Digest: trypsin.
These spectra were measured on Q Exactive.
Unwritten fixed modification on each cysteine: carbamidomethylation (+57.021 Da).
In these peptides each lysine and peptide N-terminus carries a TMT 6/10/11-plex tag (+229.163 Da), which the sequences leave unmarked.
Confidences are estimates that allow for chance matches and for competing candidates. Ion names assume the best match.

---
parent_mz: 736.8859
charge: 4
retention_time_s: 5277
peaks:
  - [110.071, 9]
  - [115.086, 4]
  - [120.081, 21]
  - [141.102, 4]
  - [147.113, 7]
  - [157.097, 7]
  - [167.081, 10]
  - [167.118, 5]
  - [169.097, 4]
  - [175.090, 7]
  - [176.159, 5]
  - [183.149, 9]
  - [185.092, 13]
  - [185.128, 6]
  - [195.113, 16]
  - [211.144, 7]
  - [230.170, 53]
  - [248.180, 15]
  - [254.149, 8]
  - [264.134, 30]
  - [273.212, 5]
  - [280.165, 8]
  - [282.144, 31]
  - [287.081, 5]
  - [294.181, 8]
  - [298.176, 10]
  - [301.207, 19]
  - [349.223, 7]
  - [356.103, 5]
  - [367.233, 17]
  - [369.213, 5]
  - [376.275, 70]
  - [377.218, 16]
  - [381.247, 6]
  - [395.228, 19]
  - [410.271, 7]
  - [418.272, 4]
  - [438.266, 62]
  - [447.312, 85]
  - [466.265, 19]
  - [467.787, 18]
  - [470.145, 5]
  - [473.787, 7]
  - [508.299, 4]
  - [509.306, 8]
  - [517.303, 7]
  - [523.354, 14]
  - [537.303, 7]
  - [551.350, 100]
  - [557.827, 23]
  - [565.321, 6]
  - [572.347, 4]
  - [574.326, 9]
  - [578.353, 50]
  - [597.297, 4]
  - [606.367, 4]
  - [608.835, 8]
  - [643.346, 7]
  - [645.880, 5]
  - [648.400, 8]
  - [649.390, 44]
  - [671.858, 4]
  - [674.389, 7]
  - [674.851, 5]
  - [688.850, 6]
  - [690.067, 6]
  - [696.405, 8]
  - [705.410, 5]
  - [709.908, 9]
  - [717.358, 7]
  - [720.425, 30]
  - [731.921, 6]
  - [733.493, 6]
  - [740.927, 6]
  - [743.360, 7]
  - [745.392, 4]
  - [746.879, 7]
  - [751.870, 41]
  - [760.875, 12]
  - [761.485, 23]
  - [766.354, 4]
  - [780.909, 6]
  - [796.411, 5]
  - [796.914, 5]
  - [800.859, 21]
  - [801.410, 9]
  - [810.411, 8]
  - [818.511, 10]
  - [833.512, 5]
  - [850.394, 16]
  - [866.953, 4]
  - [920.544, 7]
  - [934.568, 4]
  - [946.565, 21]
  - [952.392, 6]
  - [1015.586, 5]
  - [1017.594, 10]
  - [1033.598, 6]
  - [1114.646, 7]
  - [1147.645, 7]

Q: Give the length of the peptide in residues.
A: Its length is 24 residues.

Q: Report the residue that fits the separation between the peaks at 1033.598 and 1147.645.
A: The step is 114.047; asparagine (N) has residue mass 114.043 and matches it.

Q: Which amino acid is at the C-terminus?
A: Lysine (K)

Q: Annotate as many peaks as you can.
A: 376.275 -> y1 | 447.312 -> y2 | 578.353 -> y3 | 649.390 -> y4 | 720.425 -> y5 | 833.512 -> y6 | 920.544 -> y7 | 1017.594 -> y8 | 509.306 -> y8^2 | 1114.646 -> y9 | 557.827 -> y9^2 | 301.207 -> b1 | 438.266 -> b2 | 551.350 -> b3 | 648.400 -> b4 | 761.485 -> b5 | 381.247 -> b5^2 | 818.511 -> b6 | 946.565 -> b7 | 473.787 -> b7^2 | 1033.598 -> b8 | 517.303 -> b8^2 | 1147.645 -> b9 | 574.326 -> b9^2 | 766.354 -> b12^2 | 1015.586 -> b8-H2O | 508.299 -> b8-H2O^2 | 565.321 -> b9-H2O^2 | 608.835 -> b10-H3PO4^2 | 688.850 -> b11-H3PO4^2 | 717.358 -> b12-H3PO4^2 | 760.875 -> b13-H3PO4^2 | 800.859 -> b13-H2O^2 | 810.411 -> b14-H3PO4^2 | 850.394 -> b14-H2O^2 | 866.953 -> b15-H3PO4^2 | 273.212 -> a1 | 410.271 -> a2 | 523.354 -> a3 | 733.493 -> a5 | 157.097 -> PS-CO internal | 167.081 -> PS-H2O internal | 167.118 -> PP-CO internal | 183.149 -> LP-CO internal | 185.092 -> PS internal | 185.128 -> LA internal | 195.113 -> PP internal | 211.144 -> LP internal | 264.134 -> PPS-H2O internal | 280.165 -> PSL-H2O internal | 282.144 -> PPS internal | 298.176 -> PSL internal | 369.213 -> PSLA internal | 395.228 -> LPPS internal | 466.265 -> PPSLA internal | 537.303 -> PPSLAA internal | 597.297 -> PLGQSN internal | 110.071 -> imm. H | 230.170 -> whole tag

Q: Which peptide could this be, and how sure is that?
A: AHLPLGQSNS(ph)CGSVLPPSLAAMAK (95%)

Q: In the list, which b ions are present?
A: b1, b2, b3, b4, b5, b6, b7, b8, b9 and b12.

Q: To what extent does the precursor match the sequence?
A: Theoretical m/z 736.8852; mass error +0.9 ppm.

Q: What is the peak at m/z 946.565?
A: The ion b7 accounts for m/z 946.565: the first 7 residues (AHLPLGQ), charge 1+.

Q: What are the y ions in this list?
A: y1, y2, y3, y4, y5, y6, y7, y8 and y9.